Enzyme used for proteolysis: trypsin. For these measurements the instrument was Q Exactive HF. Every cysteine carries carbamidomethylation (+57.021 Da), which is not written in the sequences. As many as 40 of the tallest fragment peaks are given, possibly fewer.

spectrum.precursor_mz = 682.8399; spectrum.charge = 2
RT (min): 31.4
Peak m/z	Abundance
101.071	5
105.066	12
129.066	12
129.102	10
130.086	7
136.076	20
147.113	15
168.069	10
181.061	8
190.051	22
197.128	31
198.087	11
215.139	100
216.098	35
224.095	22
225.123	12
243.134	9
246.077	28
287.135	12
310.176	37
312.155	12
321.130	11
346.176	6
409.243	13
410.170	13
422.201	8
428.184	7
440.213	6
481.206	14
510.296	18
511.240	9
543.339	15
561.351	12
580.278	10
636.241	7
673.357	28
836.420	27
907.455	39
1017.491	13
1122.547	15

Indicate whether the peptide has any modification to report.
Nope.

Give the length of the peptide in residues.
Number of residues: 11.

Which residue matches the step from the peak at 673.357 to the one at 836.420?
The spacing of 163.063 matches tyrosine (Y), whose residue mass is 163.063.

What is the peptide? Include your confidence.
EISQAYYTVYK - 0.99

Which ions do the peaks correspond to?
Q immonium 101.07, y(1)-H2O 129.10, y(1)-NH3 130.09, Y immonium 136.08, y(1) 147.11, internal SQ-H2O 198.09, a(2) 215.14, internal SQ 216.10, b(2)-H2O 225.12, b(2) 243.13, internal SQA 287.14, y(2) 310.18, b(3)-H2O 312.16, y(3) 409.24, internal YYT-H2O 410.17, internal YYT 428.18, b(4)-H2O 440.21, y(4) 510.30, y(5) 673.36, y(6) 836.42, y(7) 907.46, y(9) 1122.55